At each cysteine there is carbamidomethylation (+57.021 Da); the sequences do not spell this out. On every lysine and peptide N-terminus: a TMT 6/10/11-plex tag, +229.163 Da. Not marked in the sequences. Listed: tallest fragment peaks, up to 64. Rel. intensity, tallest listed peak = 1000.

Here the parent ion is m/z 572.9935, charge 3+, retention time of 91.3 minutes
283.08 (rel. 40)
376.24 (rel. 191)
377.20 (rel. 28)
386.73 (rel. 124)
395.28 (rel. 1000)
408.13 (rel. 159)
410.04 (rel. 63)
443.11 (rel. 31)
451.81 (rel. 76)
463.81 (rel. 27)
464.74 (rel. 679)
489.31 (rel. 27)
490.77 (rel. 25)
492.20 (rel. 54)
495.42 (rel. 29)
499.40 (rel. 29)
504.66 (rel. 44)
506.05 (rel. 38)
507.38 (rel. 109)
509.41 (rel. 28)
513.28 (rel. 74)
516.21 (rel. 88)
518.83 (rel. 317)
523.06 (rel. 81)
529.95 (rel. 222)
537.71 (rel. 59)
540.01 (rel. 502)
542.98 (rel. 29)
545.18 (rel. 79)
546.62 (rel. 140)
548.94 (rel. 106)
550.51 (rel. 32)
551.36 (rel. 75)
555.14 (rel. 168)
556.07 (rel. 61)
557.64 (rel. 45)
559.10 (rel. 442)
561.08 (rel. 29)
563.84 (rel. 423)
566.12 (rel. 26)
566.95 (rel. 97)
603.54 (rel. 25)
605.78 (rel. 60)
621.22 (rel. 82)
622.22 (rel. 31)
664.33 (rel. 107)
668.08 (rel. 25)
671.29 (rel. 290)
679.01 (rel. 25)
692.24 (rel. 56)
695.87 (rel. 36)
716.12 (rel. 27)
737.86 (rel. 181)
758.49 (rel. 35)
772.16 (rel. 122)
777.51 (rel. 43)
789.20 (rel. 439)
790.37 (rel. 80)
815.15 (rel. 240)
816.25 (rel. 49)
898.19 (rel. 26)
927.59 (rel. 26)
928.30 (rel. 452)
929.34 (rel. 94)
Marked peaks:
y1: 376.24
y2: 507.38
y3: 621.22
y4: 692.24
y5: 789.20
y5²⁺: 395.28
y6²⁺: 451.81
b3: 716.12
b4: 815.15
b4²⁺: 408.13
b5: 928.30
b5²⁺: 464.74
b7²⁺: 548.94
b9²⁺: 671.29
b7-H2O²⁺: 540.01
parent-H2O³⁺: 566.95
y1 isotope: 377.20
y3 isotope: 622.22
y5 isotope: 790.37
b4 isotope: 816.25
b5 isotope: 929.34
Likeliest peptide: WWNVLPANMK
Posterior probability: 99%
Elemental formula: C76[13C]8H127N17[15N]2O17S | Monoisotopic mass: 1715.9587 Da | Mass error: -0.0 ppm | Backbone bonds with an ion: 7 of 9 | From protein: Endosome/lysosome-associated apoptosis and autophagy regulator family member 2 (Elapor2, Q3UZV7) | Protein's organism: Mus musculus

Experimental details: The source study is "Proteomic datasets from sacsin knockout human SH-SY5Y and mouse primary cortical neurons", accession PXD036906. The specimen is from Mus musculus. Digested with trypsin. The technique used to fragment the peptides was CID. The fragment scans are low resolution (about ±0.5 m/z).